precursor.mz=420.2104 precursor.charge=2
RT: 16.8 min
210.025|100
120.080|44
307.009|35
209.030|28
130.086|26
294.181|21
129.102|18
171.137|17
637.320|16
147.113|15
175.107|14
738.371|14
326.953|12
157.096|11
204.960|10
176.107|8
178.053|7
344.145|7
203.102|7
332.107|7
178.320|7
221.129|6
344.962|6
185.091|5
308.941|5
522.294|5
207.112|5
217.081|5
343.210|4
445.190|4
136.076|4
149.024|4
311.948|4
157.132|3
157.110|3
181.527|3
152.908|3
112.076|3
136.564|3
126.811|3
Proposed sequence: TTDDIFK (confident)
Chemical formula: C37H58N8O14; Share of listed intensity explained: 41%; Observed mass: 838.406 Da
Identified fragments: immonium F = 120.080 | y1-18 = 129.102 | y1-17 = 130.086 | y1 = 147.113 | a2 = 175.107 | b2-18 = 185.091 | b2 = 203.102 | y2 = 294.181 | internal-TDD = 332.107 | internal-DDI = 344.145 | internal-TDDI = 445.190 | y4 = 522.294 | y5 = 637.320 | y6 = 738.371

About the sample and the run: Enzymatic digestion was performed using trypsin. The peptides were measured on Orbitrap Fusion Lumos.